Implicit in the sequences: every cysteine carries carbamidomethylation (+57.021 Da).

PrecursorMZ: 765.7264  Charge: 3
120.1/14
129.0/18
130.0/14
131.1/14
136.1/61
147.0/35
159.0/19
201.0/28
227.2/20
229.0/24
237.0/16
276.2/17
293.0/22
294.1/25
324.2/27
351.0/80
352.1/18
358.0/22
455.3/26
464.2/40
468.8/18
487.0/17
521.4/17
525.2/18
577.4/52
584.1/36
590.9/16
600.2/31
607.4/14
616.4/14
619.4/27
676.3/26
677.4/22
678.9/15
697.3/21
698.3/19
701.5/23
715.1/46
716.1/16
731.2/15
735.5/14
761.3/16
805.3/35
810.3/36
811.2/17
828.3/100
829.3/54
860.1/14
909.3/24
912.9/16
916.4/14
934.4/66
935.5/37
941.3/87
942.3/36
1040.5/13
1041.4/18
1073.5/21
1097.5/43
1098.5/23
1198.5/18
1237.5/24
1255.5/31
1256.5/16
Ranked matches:
1) MPPEMEIIVGTYEEVLLGFK [0.99]
Molecular formula: C106H167N21O31S2
Calculated mass: 2294.1578 Da
Matched intensity: 69%
Cleavages seen: 15 of 19
Measured neutral mass: 2294.157 Da
Order not fixed by the main ion series: M1-P2, P3-E4, M5-E6, G10-T11
Fragment annotation:
m/z 120.1: immonium F
m/z 129.0: y1-H2O
m/z 136.1: immonium Y
m/z 147.0: y1
m/z 201.0: a2
m/z 229.0: b2
m/z 276.2: y2-H2O
m/z 294.1: y2
m/z 351.0: y3
m/z 352.1: y3 M+1
m/z 455.3: b4
m/z 464.2: y4
m/z 577.4: y5
m/z 590.9: b11-H2O²⁺ or y10-H2O²⁺
m/z 600.2: y10²⁺ or b11²⁺
m/z 619.4: y11-H2O²⁺
m/z 676.3: y6
m/z 715.1: b6
m/z 716.1: b6 M+1
m/z 805.3: y7
m/z 810.3: b14²⁺
m/z 828.3: b7
m/z 829.3: b7 M+1
m/z 860.1: b15²⁺
m/z 916.4: b16²⁺ or y8-H2O
m/z 934.4: y8
m/z 935.5: y8 M+1
m/z 941.3: b8
m/z 942.3: b8 M+1
m/z 1040.5: b9
m/z 1097.5: y9
m/z 1098.5: y9 M+1
m/z 1198.5: y10 or b11
m/z 1255.5: y11
m/z 1256.5: y11 M+1

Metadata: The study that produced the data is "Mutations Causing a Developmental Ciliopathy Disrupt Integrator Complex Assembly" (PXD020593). The study's record names Drosophila melanogaster and Homo sapiens. For digestion, trypsin was used. Measured on Orbitrap Fusion. Low-resolution MS/MS; allow 0.5 m/z on fragment masses.